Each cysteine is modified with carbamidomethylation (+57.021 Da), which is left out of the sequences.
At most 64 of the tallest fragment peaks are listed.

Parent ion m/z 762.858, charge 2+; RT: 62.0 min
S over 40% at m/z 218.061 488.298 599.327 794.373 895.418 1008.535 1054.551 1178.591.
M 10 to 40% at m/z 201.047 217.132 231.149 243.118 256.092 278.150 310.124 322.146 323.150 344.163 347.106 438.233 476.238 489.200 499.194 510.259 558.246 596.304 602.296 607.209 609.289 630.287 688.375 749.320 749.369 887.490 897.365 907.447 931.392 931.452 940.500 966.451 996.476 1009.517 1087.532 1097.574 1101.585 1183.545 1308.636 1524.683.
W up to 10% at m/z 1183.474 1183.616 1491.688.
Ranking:
- GCEGLLYDEPLMK [0.90]
Elemental formula: C66H105N15O22S2
Backbone bonds with an ion: 5 of 12
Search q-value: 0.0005
Taxon: Oncorhynchus mykiss
Residues the ladder does not order: G1-C2, G4-L6, Y7-E9, P10-L11, M12-K13
Fragment annotation: y7 895.418, y4 488.298, b2 218.061, y5-H2O 599.327, y10 1178.591, b3 347.106, a6 602.296, b6 630.287, y2 278.150, b5-H2O 499.194

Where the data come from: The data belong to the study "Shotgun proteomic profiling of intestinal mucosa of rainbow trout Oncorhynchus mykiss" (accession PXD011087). Source species: Oncorhynchus mykiss. The sample: material: posterior intestinal mucosa; treatment: Yersinia ruckeri biotype 1 (CSF007-82) bath exposure; time: 3 days post exposure; extract: FASP tryptic digest. Proteolysis: trypsin. These spectra were measured on TripleTOF 5600.